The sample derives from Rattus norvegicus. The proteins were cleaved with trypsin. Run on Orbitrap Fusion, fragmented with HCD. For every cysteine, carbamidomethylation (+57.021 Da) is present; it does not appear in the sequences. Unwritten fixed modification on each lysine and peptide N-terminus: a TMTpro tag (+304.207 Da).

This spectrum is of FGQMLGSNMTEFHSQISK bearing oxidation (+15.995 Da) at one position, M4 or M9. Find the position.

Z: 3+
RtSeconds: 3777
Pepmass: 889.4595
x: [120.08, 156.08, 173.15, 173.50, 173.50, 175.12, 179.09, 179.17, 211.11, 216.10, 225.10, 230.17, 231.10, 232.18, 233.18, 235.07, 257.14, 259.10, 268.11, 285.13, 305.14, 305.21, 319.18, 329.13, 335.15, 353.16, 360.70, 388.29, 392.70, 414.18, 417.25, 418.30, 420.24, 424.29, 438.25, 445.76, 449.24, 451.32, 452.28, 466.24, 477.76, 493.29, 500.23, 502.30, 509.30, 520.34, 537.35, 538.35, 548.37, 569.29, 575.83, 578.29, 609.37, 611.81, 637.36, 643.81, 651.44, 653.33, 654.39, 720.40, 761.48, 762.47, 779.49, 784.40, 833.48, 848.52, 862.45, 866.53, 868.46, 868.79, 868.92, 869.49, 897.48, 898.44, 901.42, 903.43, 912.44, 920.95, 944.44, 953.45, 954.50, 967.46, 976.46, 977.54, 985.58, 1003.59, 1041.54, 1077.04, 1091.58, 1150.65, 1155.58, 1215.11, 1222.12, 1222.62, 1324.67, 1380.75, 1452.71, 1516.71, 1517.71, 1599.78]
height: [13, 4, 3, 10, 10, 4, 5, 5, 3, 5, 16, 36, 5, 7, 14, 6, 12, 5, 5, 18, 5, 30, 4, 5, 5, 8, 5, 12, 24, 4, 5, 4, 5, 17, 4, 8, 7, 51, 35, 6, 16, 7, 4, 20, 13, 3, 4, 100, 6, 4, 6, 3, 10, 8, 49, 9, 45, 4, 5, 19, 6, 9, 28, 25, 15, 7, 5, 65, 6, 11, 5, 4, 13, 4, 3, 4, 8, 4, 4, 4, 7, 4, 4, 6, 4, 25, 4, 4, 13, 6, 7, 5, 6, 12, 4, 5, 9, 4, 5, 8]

Modified at M4: FGQM[Oxidation]LGSNMTEFHSQISK. M4, not M9, is consistent with b4 at 784.40, b5 at 897.48 and b6 at 954.50.

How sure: very high, 99%
Peaks accounted for: y1 (451.32) | y2 (538.35) | y3 (651.44) | y4 (779.49) | y5 (866.53) | y6 (1003.59) | y6++ (502.30) | y7 (1150.65) | y7++ (575.83) | y9 (1380.75) | b1 (452.28) | b2 (509.30) | b3 (637.36) | b4 (784.40) | b5 (897.48) | b6 (954.50) | b7 (1041.54) | b8 (1155.58) | b11 (1516.71) | b14++ (944.44) | y2-H2O (520.34) | y4-H2O (761.48) | y4-NH3 (762.47) | y5-H2O (848.52) | y6-H2O (985.58) | y6-H2O++ (493.29) | b4-CH4SO (720.40) | b5-CH4SO (833.48) | b7-CH4SO (977.54) | b8-CH4SO (1091.58) | b9-CH4SO (1222.62) | b11-CH4SO (1452.71) | b12-CH4SO (1599.78) | a1 (424.29) | a3 (609.37) | a5 (869.49) | int SQ (216.10) | int HS (225.10) | int TE (231.10) | int FH-CO (257.14) | int GSN (259.10) | int FH (285.13) | int HSQ-H2O (335.15) | int HSQ (353.16) | int EFH (414.18) | int HSQI (466.24) | int FHSQ (500.23) | Imm-F (120.08) | tag ion (305.21) | b11 isotope (1517.71)